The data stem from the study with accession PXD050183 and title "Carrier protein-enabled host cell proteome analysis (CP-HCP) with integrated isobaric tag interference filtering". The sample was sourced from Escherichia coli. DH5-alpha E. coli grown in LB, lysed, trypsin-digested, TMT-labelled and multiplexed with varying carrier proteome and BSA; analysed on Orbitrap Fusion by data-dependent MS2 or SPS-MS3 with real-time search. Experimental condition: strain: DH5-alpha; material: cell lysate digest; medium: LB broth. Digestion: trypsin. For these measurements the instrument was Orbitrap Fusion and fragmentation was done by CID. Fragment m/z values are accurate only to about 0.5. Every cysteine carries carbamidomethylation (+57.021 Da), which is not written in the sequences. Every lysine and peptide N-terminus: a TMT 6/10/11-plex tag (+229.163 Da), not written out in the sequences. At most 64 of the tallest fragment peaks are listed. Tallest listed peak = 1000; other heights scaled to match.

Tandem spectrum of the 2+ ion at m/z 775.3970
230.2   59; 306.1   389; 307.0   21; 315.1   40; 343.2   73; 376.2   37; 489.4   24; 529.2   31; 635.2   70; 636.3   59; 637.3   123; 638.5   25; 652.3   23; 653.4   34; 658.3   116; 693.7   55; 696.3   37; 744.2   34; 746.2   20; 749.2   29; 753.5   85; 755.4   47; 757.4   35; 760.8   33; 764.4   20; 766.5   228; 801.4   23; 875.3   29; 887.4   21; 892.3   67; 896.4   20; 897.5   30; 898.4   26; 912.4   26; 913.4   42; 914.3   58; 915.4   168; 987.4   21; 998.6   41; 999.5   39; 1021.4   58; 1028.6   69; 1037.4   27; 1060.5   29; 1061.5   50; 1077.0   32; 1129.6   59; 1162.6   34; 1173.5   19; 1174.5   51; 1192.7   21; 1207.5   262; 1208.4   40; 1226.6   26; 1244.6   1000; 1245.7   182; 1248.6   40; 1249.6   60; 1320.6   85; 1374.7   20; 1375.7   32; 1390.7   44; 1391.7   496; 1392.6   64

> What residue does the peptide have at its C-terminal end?
R, that is, arginine.

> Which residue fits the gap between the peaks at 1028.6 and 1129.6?
The distance between the peaks is 101.0, which fits the residue mass of threonine (T), 101.0.

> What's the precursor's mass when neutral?
Applying (m/z − 1.00728) × 2 yields 1548.779 Da.

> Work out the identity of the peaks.
| m/z | ion |
|---|---|
| 306.1 | y2 |
| 635.2 | y5 |
| 764.4 | y6 |
| 892.3 | y7 |
| 1021.4 | y8 |
| 1207.5 | y9 |
| 343.2 | b1 |
| 529.2 | b2 |
| 658.3 | b3 |
| 915.4 | b5 |
| 1028.6 | b6 |
| 1129.6 | b7 |
| 1244.6 | b8 |
| 1375.7 | b9 |
| 746.2 | y6-H2O |
| 875.3 | y7-NH3 |
| 897.5 | b5-H2O |
| 1226.6 | b8-H2O |
| 315.1 | a1 |
| 887.4 | a5 |
| 766.5 | precursor-H2O++ |
| 1208.4 | y9 M+1 |
| 1245.7 | b8 M+1 |

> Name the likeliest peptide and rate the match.
IWEQELTDMR
Confidence: 0.99

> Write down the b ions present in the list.
b1, b2, b3, b5, b6, b7, b8 and b9.

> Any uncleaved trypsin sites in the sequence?
The peptide contains none.